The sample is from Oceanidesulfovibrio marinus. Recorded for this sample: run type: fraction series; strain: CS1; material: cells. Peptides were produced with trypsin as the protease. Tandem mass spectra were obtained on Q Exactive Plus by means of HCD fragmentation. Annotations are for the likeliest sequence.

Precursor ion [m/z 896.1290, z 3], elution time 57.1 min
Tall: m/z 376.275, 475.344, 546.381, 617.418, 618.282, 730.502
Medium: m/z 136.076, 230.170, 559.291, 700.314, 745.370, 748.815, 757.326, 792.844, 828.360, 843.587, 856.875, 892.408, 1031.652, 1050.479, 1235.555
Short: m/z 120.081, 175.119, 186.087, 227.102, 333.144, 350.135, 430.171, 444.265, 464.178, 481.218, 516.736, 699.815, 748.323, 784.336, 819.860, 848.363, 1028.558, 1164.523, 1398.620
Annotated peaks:
mz,ion
376.28,y1+
475.34,y2+
546.38,y3+
617.42,y4+
730.50,y5+
843.59,y6+
1031.65,y8+
444.27,b2+
559.29,b3+
745.37,b4+
892.41,b5+
1050.48,b7+
1164.52,b8+
1235.56,b9+
1398.62,b10+
186.09,internal AN
350.14,internal AYD
464.18,internal NAYD
136.08,imm(Y)
230.17,cleaved tag
Candidates, best first:
  [TMT6plex]-DVDWM[Oxidation]SANAYDAAGMLLAAVK[TMT6plex] 99%
Error: +3.9 ppm
Bond coverage: 15 of 20